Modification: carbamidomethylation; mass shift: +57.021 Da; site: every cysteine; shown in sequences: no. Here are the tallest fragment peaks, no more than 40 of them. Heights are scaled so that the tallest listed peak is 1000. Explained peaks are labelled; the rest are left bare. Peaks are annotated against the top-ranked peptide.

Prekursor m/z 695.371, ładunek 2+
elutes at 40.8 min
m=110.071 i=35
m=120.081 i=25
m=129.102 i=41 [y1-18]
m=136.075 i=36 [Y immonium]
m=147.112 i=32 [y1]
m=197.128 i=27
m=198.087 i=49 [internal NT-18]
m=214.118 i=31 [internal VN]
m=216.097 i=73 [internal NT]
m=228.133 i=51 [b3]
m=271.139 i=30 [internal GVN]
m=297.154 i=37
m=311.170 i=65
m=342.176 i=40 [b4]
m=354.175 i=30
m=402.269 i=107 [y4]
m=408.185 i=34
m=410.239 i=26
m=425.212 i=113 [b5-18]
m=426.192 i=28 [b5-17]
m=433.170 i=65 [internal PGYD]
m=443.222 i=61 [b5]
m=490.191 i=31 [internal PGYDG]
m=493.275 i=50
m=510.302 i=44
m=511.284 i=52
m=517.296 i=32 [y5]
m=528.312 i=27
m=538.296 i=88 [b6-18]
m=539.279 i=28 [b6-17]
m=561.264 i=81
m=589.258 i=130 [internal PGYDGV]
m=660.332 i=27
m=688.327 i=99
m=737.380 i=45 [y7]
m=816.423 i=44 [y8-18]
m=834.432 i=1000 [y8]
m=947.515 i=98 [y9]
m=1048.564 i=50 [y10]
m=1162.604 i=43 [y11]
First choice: AGVNTIPGYDGVVK (confidence 0.99)
Modified residues: none
Chemical formula: C62H100N16O20
Monoisotopic mass: 1388.7300 Da
Protein: Propionyl-CoA carboxylase alpha chain, mitochondrial (LOC116286391, A0A6P8GWY6)
Location: 171-184
Observed mass: 1388.727 Da
Stretches of unproven order: A1-V3, G8-Y9, G11-V13

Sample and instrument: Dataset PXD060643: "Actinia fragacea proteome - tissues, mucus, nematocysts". The origin of the sample is Actinia fragacea. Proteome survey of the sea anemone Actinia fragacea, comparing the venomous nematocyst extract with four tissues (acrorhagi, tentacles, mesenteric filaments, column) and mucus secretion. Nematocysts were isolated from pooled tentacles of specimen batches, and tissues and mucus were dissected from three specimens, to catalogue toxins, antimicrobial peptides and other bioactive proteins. Sample conditions: extract: SDT buffer protein extract, trypsin digest. For digestion, trypsin was used. Run on Q Exactive HF.